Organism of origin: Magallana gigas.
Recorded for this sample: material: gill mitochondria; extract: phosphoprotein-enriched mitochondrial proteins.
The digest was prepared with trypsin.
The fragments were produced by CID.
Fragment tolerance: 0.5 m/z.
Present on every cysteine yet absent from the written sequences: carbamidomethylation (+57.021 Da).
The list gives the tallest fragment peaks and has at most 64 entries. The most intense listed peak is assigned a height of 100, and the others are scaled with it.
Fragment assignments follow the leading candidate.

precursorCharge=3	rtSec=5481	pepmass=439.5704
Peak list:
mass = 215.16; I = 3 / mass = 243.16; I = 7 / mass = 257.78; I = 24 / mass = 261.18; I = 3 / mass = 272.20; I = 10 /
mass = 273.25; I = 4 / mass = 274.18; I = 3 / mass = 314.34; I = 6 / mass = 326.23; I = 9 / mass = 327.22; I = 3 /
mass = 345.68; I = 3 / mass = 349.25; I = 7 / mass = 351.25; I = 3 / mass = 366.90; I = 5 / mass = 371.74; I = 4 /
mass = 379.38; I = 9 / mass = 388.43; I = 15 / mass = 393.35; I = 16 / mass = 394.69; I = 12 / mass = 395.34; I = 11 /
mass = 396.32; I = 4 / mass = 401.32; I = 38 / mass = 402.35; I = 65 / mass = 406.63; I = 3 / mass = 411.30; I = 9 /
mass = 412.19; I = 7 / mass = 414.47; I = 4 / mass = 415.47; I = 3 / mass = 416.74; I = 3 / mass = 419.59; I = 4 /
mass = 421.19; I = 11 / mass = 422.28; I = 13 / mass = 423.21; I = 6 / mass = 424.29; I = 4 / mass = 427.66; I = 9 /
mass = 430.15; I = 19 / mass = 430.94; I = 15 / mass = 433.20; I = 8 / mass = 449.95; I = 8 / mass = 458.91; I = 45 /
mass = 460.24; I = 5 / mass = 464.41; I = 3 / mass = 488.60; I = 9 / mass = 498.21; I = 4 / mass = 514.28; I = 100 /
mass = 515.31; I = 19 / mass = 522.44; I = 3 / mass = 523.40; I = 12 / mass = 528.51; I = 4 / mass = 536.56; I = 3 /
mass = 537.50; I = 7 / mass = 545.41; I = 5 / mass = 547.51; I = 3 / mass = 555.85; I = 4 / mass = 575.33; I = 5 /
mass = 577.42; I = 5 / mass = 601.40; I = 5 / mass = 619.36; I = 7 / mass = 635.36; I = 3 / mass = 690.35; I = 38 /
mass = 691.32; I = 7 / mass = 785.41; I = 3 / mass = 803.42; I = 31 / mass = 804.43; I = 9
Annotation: 257.78 [y4 2+], 272.20 [y2], 314.34 [y5 2+], 345.68 [b6 2+], 371.74 [y6 2+], 393.35 [b7-H2O 2+], 401.32 [y3], 402.35 [b7 2+], 449.95 [b8-H2O 2+], 458.91 [b8 2+], 460.24 [b4], 514.28 [y4], 515.31 [y4 isotope], 523.40 [b9 2+], 575.33 [b5], 690.35 [b6], 691.32 [b6 isotope], 785.41 [b7-H2O], 803.42 [b7], 804.43 [b7 isotope]
Putative peptide: RGFVDDIIEPR
Confidence in the match: very strong
PTMs: none; Elemental formula: C58H93N17O18; Calculated mass: 1315.6884 Da; Bond coverage: 6 of 10; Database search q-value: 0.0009